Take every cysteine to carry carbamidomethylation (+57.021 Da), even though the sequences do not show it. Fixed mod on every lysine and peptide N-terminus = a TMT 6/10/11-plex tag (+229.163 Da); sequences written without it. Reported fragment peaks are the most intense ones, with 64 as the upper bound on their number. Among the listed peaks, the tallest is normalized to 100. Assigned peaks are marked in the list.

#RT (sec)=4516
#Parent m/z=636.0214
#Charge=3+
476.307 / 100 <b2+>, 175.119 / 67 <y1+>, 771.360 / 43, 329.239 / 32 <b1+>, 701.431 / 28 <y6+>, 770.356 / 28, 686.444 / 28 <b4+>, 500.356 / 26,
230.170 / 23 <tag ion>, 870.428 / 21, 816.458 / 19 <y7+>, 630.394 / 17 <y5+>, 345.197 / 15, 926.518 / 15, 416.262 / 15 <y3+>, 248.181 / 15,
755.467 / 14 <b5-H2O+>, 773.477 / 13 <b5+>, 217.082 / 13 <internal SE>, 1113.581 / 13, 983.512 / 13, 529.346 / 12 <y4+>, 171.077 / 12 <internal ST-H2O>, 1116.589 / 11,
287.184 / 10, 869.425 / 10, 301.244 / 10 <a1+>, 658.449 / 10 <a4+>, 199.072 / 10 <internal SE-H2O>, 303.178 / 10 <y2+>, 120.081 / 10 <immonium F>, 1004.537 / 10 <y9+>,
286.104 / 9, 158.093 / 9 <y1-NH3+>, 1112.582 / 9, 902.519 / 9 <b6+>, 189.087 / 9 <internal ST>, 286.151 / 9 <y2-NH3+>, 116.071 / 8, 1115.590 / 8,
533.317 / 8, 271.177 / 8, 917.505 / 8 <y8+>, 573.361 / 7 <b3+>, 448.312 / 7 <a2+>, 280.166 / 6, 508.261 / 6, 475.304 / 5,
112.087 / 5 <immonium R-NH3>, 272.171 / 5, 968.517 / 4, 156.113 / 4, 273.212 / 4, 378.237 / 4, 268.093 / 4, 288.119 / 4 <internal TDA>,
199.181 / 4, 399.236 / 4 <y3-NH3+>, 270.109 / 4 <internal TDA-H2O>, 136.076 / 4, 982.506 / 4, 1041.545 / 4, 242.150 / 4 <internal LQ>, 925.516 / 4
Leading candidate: VFPLSESTDATLLQR - 0.99
Modifications: only the fixed ones | Calculated monoisotopic mass: 1905.0410 Da | Mass error: +0.7 ppm | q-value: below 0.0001 | Protein: YbjN domain-containing protein (Synpcc7942_1412, Q31NC7) | Position in protein: 78-92 | Protein's organism: Synechococcus elongatus | Neutral mass: 1905.042 Da | Order not shown by the fragments: none
Likely also present: DYFDVLIR (2+), giving 500.36 y4+; 508.26 b2+; 770.36 b4+; 869.43 b5+; 925.52 y7+; 982.51 b6+

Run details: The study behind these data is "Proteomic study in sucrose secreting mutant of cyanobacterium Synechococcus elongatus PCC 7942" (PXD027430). The specimen is from Synechococcus elongatus PCC 7942 = FACHB-805. Protein pellets digested with trypsin in ammonium bicarbonate/trifluoroethanol after TCEP/iodoacetamide; C18 StageTip cleanup; TMT labelling, pooled, SepPak cleanup; nanoLC C18 125 min gradient; Q Exactive HF-X, top-10 HCD. The digestion used trypsin.